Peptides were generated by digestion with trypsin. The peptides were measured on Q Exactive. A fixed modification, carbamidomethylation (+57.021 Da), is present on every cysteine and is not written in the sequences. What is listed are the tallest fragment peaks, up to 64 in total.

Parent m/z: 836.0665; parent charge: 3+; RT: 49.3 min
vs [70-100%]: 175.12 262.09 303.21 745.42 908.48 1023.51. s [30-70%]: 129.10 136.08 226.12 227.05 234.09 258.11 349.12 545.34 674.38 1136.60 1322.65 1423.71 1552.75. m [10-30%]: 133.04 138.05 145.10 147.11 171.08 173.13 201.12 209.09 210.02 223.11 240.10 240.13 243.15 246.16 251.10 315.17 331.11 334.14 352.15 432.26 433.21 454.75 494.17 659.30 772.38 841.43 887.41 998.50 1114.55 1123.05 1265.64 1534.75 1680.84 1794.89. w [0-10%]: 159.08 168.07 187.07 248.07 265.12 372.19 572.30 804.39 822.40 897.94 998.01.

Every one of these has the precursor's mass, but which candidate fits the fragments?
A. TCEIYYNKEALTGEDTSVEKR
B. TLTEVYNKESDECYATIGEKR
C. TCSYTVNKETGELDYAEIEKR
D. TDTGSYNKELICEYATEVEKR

Choice C (TCSYTVNKETGELDYAEIEKR). Count of matched b and y ions: 5 for A, 3 for B, 21 for C and 3 for D.

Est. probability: 99%
Fragment ions: y1 (175.12); y2 (303.21); y3 (432.26); y4 (545.34); y5 (674.38); y6 (745.42); y7 (908.48); y7²⁺ (454.75); y8 (1023.51); y9 (1136.60); y10 (1265.64); y11 (1322.65); y12 (1423.71); y13 (1552.75); y14 (1680.84); y15 (1794.89); y15²⁺ (897.94); y17²⁺ (998.01); y19²⁺ (1123.05); b2 (262.09); b3 (349.12); y13-H2O (1534.75); y19-NH3²⁺ (1114.55); b3-H2O (331.11); b4-H2O (494.17); a2 (234.09); int(TG) (159.08); int(TV-CO) (173.13); int(GE) (187.07); int(TV) (201.12); int(SY-CO) (223.11); int(NK) (243.15); int(CS) (248.07); int(SY) (251.10); int(YT) (265.12); int(TVN) (315.17); int(SYT-H2O) (334.14); int(SYT) (352.15); int(NKE) (372.19); immonium C(cam) (133.04); immonium Y (136.08)